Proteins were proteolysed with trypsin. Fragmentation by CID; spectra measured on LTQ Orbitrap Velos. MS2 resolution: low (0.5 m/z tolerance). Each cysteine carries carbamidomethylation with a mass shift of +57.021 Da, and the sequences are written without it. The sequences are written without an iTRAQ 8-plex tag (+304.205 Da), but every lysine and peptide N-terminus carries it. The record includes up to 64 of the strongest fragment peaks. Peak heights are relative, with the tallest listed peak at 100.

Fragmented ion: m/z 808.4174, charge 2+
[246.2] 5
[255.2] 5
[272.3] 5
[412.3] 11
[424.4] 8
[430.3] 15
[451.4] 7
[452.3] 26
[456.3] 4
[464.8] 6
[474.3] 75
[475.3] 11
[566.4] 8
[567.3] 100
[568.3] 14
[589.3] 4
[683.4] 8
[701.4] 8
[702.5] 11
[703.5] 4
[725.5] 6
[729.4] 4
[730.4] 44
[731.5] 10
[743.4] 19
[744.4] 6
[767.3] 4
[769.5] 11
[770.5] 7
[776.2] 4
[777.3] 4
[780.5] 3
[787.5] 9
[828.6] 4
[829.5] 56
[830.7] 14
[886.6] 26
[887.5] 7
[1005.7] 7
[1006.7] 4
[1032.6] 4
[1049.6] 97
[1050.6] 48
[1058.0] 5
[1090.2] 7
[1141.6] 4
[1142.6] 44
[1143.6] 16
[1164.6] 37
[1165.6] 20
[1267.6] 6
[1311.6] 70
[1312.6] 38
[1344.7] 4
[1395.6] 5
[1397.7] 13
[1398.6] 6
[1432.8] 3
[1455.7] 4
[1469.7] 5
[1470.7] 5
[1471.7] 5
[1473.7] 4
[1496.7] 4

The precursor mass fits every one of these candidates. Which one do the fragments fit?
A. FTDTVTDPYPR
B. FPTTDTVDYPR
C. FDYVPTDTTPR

C, namely FDYVPTDTTPR.

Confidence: 99%
Fragment annotation: 272.3 [y2], 474.3 [y4], 589.3 [y5], 787.5 [y7], 886.6 [y8], 1049.6 [y9], 1164.6 [y10], 452.3 [b1], 567.3 [b2], 730.4 [b3], 829.5 [b4], 1142.6 [b7], 1344.7 [b9], 255.2 [y2-NH3], 456.3 [y4-H2O], 769.5 [y7-H2O], 424.4 [a1], 702.5 [a3], 475.3 [y4 iso1], 568.3 [b2 iso1], 731.5 [b3 iso1], 770.5 [y7-H2O iso1], 830.7 [b4 iso1], 887.5 [y8 iso1], 1050.6 [y9 iso1], 1143.6 [b7 iso1], 1165.6 [y10 iso1]